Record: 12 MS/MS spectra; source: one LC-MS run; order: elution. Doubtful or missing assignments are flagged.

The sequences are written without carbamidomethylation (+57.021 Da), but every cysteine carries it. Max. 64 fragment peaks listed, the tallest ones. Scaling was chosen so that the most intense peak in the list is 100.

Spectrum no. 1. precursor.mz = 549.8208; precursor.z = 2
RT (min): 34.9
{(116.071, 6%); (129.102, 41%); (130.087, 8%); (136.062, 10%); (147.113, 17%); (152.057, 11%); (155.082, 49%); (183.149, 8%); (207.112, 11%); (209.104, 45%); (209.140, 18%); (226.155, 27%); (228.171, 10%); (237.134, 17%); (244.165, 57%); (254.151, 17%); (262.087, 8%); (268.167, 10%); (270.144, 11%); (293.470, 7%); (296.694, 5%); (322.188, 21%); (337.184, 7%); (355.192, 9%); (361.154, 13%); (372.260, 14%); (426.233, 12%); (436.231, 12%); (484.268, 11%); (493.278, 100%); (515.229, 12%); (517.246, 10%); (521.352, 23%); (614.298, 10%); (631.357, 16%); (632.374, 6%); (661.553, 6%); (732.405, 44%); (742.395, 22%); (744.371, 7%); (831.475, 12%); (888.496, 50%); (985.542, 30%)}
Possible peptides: {"IPGVTCVKPK": "99%"}
Chemical formula: C49H87N13O13S
Precursor error: +0.3 ppm
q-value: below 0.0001
Taxon: Cupriavidus metallidurans
Annotation: 129.10 = y1-H2O | 130.09 = y1-NH3 | 147.11 = y1 | 155.08 = int. PG | 183.15 = a2 | 226.16 = y2-H2O | 228.17 = int. VK | 244.17 = y2 | 254.15 = int. PGV | 262.09 = int. TC | 268.17 = b3 | 361.15 = int. VTC | 372.26 = y3 | 484.27 = y9-H2O++ | 493.28 = y9++ | 515.23 = int. PGVTC | 614.30 = int. PGVTCV | 631.36 = y5 | 732.41 = y6 | 831.48 = y7 | 888.50 = y8 | 985.54 = y9

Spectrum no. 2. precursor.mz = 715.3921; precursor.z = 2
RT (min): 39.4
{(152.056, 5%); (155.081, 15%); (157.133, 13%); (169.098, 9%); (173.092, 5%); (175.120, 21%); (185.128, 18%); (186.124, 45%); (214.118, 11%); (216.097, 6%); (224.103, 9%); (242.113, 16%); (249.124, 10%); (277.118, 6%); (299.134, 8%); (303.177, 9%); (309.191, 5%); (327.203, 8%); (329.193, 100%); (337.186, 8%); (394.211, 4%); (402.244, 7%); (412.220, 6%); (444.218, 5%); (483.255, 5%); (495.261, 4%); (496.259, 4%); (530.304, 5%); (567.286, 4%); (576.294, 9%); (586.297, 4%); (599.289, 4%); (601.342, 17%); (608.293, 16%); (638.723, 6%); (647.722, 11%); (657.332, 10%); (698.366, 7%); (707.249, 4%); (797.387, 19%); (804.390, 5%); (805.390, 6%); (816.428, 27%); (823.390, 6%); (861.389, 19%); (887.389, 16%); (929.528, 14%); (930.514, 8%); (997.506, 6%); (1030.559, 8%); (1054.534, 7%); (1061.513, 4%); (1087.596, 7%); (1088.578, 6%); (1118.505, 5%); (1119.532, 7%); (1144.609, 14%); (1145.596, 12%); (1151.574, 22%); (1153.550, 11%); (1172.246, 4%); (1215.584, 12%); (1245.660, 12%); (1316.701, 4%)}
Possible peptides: {"IATGGTLTNAQVQR": "99%"}
Chemical formula: C59H104N20O21
Precursor error: +0.8 ppm
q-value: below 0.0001
Taxon: Cupriavidus metallidurans
Annotation: 157.13 = a2 | 175.12 = y1 | 185.13 = b2 | 216.10 = int. TGG | 303.18 = y2 | 402.24 = y3 | 483.26 = b6-H2O | 530.30 = y4 | 601.34 = y5 | 698.37 = y6-NH3 | 816.43 = y7 | 929.53 = y8 | 1030.56 = y9 | 1087.60 = y10 | 1144.61 = y11 | 1245.66 = y12 | 1316.70 = y13

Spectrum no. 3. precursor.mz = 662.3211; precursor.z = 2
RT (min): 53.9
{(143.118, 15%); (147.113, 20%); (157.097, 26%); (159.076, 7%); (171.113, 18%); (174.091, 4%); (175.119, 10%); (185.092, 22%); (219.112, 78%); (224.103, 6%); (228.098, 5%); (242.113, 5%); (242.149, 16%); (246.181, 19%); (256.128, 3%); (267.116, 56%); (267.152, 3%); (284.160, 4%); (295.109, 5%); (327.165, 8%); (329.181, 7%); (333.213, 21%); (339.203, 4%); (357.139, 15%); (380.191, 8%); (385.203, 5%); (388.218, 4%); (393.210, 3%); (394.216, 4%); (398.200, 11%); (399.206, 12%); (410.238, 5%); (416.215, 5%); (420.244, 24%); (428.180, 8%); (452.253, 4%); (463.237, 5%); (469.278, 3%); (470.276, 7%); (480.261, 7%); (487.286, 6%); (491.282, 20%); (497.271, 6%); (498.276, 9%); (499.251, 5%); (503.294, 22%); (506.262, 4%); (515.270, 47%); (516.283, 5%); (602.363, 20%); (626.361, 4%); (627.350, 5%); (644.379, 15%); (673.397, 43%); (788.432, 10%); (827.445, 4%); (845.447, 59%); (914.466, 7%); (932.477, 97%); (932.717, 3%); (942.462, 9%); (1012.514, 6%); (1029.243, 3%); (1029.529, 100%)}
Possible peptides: {"YMPSGDAVTNIR": "99%"}
Chemical formula: C56H90N16O19S
Precursor error: -0.9 ppm
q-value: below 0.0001
Taxon: Cupriavidus metallidurans
Annotation: 143.12 = int. AV-CO | 157.10 = int. PS-CO | 171.11 = int. AV | 175.12 = y1 | 185.09 = int. PS | 224.10 = int. PSG-H2O | 242.11 = int. PSG | 267.12 = a2 | 295.11 = b2 | 329.18 = int. TNI | 357.14 = int. PSGD | 428.18 = int. PSGDA | 503.29 = y4 | 506.26 = y10-H2O++ | 515.27 = y10++ | 602.36 = y5 | 673.40 = y6 | 788.43 = y7 | 845.45 = y8 | 914.47 = y9-H2O | 932.48 = y9 | 1012.51 = y10-NH3 | 1029.53 = y10

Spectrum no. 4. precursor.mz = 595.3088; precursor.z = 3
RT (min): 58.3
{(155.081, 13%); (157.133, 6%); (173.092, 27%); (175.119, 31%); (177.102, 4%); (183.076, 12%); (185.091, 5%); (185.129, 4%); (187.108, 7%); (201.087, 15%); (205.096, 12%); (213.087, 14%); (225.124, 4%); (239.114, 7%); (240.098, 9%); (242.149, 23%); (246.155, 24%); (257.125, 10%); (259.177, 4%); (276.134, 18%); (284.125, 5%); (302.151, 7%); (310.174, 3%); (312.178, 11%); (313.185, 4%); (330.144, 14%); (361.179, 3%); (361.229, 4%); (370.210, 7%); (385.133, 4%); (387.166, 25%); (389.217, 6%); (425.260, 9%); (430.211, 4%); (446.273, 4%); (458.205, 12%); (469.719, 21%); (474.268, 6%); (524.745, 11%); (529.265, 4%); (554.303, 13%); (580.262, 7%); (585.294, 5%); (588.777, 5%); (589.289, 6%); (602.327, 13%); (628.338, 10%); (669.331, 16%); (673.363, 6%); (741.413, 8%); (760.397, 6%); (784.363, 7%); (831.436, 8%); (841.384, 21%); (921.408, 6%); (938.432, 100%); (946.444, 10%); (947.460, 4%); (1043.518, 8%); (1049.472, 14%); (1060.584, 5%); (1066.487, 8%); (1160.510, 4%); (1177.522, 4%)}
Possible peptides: {"AKEAEVLPDASAQLDAR": "99%"}
Chemical formula: C75H126N22O28
Precursor error: -3.7 ppm
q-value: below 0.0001
Taxon: Cupriavidus metallidurans
Annotation: 175.12 = y1 | 246.16 = y2 | 284.13 = int. PDA | 313.19 = int. AQL | 361.18 = y3 | 474.27 = y4 | 529.27 = b5 | 585.29 = y5-NH3 | 602.33 = y5 | 628.34 = b6 | 673.36 = y6 | 741.41 = b7 | 760.40 = y7 | 831.44 = y8 | 946.44 = y9 | 1043.52 = y10
Another precursor seems to contribute: EAFGALQQPGDDEIHR [z=3] - 201.09 = b2 | 312.18 = y2 | 425.26 = y3 | 554.30 = y4 | 669.33 = y5 | 784.36 = y6 | 841.38 = y7 | 938.43 = y8 | 1066.49 = y9

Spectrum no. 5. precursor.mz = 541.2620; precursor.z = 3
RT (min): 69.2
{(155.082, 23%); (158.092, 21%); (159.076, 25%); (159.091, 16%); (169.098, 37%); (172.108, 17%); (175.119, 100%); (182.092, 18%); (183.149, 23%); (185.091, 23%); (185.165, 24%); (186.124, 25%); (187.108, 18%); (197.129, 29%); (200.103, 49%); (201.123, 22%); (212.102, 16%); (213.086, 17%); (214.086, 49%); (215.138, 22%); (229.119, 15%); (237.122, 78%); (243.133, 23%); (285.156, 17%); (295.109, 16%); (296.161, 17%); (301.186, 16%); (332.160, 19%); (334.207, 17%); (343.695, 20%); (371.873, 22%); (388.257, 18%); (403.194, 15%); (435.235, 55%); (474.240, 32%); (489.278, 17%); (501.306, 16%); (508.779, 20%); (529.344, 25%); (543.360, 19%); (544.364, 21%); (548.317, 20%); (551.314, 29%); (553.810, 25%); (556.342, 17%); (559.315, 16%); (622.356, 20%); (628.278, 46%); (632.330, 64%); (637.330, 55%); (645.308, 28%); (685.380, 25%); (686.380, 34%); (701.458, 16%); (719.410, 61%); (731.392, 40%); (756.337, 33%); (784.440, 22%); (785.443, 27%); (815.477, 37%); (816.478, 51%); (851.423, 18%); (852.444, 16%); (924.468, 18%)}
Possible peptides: {"DPNGPFQM(+15.99)PAYAAVK": "90%"}
Chemical formula: C73H108N18O22S
Precursor error: +2.2 ppm
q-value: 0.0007
Taxon: Cupriavidus metallidurans
Annotation: 185.09 = a2 | 213.09 = b2 | 388.26 = y4 | 551.31 = y5 | 622.36 = y6 | 628.28 = b6 | 719.41 = y7 | 756.34 = b7

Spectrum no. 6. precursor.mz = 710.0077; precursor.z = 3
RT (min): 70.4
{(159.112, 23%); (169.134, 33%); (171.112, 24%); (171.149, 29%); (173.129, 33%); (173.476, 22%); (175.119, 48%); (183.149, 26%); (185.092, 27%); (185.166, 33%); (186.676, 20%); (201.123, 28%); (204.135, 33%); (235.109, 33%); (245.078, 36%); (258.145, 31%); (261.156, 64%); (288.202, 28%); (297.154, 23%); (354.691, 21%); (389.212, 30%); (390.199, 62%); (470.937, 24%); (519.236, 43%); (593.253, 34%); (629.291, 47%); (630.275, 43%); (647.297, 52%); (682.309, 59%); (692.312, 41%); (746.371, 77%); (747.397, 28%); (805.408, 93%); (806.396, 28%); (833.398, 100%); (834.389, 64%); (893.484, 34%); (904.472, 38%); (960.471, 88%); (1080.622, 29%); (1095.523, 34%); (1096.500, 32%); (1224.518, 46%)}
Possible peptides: {"VLKDEGYVEDFSVQEEGGK": "99%"}
Chemical formula: C93H142N22O35
Precursor error: +0.2 ppm
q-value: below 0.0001
Taxon: Cupriavidus metallidurans
Annotation: 185.17 = a2 | 204.14 = y2 | 235.11 = int. FS | 245.08 = int. DE | 261.16 = y3 | 390.20 = y4 | 519.24 = y5 | 629.29 = y6-H2O | 630.28 = y6-NH3 | 647.30 = y6 | 746.37 = y7 | 805.41 = b7 | 833.40 = y8 | 904.47 = b8 | 1224.52 = y11

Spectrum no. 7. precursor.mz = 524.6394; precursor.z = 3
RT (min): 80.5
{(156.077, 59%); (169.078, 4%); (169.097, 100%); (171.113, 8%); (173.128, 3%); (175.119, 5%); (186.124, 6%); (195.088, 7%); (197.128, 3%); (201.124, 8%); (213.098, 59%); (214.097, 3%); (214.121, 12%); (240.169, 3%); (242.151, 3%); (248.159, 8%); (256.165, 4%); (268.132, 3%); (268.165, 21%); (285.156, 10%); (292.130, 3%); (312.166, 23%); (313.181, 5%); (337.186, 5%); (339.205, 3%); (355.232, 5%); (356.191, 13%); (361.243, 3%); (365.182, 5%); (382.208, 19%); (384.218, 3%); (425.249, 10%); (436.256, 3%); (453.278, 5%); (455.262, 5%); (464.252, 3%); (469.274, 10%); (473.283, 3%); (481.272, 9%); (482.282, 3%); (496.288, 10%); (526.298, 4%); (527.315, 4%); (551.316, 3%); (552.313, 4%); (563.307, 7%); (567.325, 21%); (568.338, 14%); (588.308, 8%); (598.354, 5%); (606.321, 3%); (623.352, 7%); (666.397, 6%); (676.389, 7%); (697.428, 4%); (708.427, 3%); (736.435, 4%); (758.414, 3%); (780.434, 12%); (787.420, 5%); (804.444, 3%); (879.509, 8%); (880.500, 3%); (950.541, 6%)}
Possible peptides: {"VAAKLDVAQLSDITK": "90%"}
Chemical formula: C69H122N18O23
Precursor error: +2.1 ppm
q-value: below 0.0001
Taxon: Cupriavidus metallidurans
Annotation: 171.11 = b2 | 242.15 = b3 | 248.16 = y2 | 361.24 = y3 | 563.31 = y5 | 598.35 = b6 | 676.39 = y6 | 697.43 = b7 | 787.42 = y7-NH3 | 804.44 = y7 | 879.51 = b9-NH3

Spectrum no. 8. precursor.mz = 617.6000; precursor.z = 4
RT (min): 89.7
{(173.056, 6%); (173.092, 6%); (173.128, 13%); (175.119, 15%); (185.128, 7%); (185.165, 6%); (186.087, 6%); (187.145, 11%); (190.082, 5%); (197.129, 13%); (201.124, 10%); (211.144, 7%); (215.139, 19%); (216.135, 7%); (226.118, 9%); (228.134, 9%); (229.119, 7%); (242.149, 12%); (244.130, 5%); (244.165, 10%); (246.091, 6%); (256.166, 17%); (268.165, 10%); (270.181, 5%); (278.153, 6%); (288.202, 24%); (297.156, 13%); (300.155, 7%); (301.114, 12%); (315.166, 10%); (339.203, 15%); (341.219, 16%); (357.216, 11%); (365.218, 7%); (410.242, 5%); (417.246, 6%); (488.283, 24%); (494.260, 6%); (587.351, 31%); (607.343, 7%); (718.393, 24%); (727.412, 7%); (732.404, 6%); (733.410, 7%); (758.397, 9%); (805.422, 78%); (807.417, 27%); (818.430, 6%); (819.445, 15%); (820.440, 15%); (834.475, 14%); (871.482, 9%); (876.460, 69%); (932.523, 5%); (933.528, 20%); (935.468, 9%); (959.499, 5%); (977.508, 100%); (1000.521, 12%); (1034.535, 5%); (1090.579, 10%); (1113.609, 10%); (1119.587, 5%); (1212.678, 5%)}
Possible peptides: {"SKVQLQTTQGAIVIELDAEKAPK": "90%"}
Chemical formula: C108H187N29O36
Precursor error: +0.6 ppm
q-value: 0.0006
Taxon: Cupriavidus metallidurans
Annotation: 216.14 = b2 | 244.17 = y2 | 718.39 = b20+++ | 727.41 = y14++ | 758.40 = y7 | 871.48 = y8 | 1000.52 = y9 | 1113.61 = y10 | 1212.68 = y11
Another precursor seems to contribute: AAITASMVAELR [z=2] - 175.12 = y1 | 256.17 = b3 | 288.20 = y2 | 417.25 = y3 | 488.28 = y4 | 587.35 = y5 | 805.42 = y7 | 876.46 = y8 | 977.51 = y9 | 1090.58 = y10

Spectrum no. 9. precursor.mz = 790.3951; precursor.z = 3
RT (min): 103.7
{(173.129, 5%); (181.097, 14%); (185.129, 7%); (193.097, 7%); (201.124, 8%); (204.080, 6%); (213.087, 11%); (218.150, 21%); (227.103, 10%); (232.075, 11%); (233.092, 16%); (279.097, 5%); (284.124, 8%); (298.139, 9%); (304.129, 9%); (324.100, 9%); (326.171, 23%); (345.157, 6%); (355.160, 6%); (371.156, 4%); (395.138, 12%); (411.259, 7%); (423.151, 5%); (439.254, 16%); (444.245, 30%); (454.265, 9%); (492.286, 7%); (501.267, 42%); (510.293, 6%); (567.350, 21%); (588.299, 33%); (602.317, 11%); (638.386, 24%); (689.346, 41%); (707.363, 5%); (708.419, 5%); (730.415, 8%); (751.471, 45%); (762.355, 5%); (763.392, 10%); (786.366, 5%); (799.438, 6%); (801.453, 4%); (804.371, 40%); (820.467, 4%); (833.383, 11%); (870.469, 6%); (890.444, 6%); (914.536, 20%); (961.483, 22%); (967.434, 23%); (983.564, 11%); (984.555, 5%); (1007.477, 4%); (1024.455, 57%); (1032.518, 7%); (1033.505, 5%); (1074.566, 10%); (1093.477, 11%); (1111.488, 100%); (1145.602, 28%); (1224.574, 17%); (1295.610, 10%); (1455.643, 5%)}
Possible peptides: {"AIKPDLIYCAISGYDTSGPEAK": "99%"}
Chemical formula: C105H165N25O35S
Precursor error: +0.6 ppm
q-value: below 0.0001
Taxon: Cupriavidus metallidurans
Annotation: 185.13 = b2 | 201.12 = y2-NH3 | 204.08 = int. CA-CO | 213.09 = int. PD | 218.15 = y2 | 227.10 = int. PE | 232.08 = int. CA | 279.10 = int. YD | 284.12 = int. GPE | 298.14 = int. PEA | 324.10 = int. YC | 326.17 = int. PDL | 345.16 = int. CAI | 355.16 = int. GPEA | 371.16 = int. SGPE | 395.14 = int. YCA | 423.15 = int. SGYD | 439.25 = int. PDLI | 444.25 = y4 | 454.27 = int. IKPD | 501.27 = y5 | 588.30 = y6 | 602.32 = int. PDLIY | 638.39 = b6 | 689.35 = y7 | 751.47 = b7 | 786.37 = y8-H2O | 804.37 = y8 | 914.54 = b8 | 967.43 = y9 | 1024.46 = y10 | 1074.57 = b9 | 1093.48 = y11-H2O | 1111.49 = y11 | 1145.60 = b10 | 1224.57 = y12 | 1295.61 = y13 | 1455.64 = y14

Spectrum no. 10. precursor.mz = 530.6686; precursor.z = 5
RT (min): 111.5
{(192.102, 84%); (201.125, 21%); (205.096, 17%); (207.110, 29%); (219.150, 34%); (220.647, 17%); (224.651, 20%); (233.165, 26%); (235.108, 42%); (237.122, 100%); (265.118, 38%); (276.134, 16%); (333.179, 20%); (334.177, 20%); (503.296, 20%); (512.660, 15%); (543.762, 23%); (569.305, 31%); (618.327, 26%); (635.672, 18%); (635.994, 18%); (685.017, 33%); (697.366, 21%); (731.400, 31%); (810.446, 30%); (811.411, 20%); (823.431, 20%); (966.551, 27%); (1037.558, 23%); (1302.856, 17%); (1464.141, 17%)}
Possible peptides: {"YTYAVFGAMHDKDIAGVLQHVADK": "90%"}
Chemical formula: C120H181N31O35S
Precursor error: +0.3 ppm
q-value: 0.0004
Taxon: Cupriavidus metallidurans
Annotation: 237.12 = a2 | 265.12 = b2 | 276.13 = int. FGA | 333.18 = y3 | 334.18 = int. YAV | 569.31 = y5 | 635.67 = y18+++ | 697.37 = y6 | 810.45 = y7 | 823.43 = y15++ | 966.55 = y9 | 1037.56 = y10

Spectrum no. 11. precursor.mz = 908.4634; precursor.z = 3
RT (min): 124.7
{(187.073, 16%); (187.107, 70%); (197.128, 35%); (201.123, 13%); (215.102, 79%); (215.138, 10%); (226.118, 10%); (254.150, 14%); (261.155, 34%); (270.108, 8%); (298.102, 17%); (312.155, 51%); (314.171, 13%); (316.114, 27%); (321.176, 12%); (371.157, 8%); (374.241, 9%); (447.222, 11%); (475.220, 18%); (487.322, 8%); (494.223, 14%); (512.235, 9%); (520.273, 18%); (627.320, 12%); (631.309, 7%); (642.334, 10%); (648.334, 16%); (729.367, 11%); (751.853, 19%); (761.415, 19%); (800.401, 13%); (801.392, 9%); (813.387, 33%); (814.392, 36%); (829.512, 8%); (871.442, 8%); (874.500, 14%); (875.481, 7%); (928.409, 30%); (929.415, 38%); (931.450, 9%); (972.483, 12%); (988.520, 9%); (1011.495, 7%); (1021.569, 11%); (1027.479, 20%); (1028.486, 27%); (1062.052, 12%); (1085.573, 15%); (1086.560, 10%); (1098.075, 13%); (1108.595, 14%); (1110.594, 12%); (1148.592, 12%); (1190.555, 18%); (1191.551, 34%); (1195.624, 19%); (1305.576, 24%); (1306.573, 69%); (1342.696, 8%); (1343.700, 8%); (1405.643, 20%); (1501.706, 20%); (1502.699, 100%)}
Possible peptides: {"EGELTAFADDDFKLDQVKDVLINK": "90%"}
Chemical formula: C121H191N29O42
Precursor error: -0.6 ppm
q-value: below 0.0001
Taxon: Cupriavidus metallidurans
Annotation: 187.07 = b2 | 261.16 = y2 | 298.10 = b3-H2O | 316.11 = b3 | 374.24 = y3 | 487.32 = y4 | 512.24 = b5-H2O | 829.51 = y7 | 988.52 = y17++ | 1062.05 = y18++ | 1195.62 = y21-H2O++
Another precursor seems to contribute: DVVPVDYVDGEFTFGR [z=2] - 215.10 = b2 | 314.17 = b3 | 627.32 = y5 | 813.39 = y7 | 928.41 = y8 | 1027.48 = y9 | 1305.58 = y11

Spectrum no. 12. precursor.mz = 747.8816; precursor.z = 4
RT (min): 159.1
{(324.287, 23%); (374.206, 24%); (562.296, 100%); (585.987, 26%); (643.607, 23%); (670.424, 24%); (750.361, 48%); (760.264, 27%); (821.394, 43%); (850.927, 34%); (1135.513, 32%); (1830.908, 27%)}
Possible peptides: {"EGTWPGHILEHVTLELQNLAGMPGGFGK": "60%"}
Annotation: 562.30 = y6 | 750.36 = y8 | 821.39 = y9

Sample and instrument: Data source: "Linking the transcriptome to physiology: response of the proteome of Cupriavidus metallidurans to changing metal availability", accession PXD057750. Source organism: Cupriavidus metallidurans CH34. The sample: medium: Tris-buffered mineral salt medium with sodium gluconate. The peptides come from proteins digested with trypsin. The spectra come from Orbitrap Exploris 480, and fragmentation was by HCD.